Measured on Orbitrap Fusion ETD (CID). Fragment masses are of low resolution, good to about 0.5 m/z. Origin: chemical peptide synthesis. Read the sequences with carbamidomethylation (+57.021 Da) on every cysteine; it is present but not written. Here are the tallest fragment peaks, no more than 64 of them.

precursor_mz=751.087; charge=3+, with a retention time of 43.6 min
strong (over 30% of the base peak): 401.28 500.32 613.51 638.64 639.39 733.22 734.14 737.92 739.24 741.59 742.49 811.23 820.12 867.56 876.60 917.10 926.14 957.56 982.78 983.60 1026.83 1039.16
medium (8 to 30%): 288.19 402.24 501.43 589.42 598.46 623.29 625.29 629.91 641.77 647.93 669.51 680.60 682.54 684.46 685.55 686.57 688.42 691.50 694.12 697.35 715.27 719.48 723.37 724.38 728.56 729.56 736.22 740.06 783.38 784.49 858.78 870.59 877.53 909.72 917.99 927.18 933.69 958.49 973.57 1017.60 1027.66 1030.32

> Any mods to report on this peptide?
Negative.

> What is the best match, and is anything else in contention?
- AQSVTQLGSHVSVSEGALVLLR (confident, 99%)

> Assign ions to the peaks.
288.19 [y2 +LR]; 401.28 [y3 +L]; 500.32 [y4 +V]; 613.51 [y5 +L]; 684.46 [y6 +A]; 741.59 [y7 +G]; 870.59 [y8 +E]; 957.56 [y9 +S]; 933.69 [y18^2+]; 1026.83 [y20^2+ +SV]; 728.56 [b7]; 598.46 [b12^2+]; 647.93 [b13^2+ +V]; 691.50 [b14^2+ +S]; 784.49 [b16^2+ +EG]; 820.12 [b17^2+ +A]; 876.60 [b18^2+ +L]; 926.14 [b19^2+ +V]; 982.78 [b20^2+ +L]; 1039.16 [b21^2+ +L]; 917.10 [b19-H2O^2+]; 973.57 [b20-H2O^2+]; 589.42 [b12-H2O^2+ or y17^3+]; 402.24 [y3 isotope]; 501.43 [y4 isotope]; 958.49 [y9 isotope]

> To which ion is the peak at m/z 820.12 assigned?
The ion b17^2+ gives the peak at m/z 820.12; it corresponds to the first 17 residues (AQSVTQLGSHVSVSEGA), charge 2+.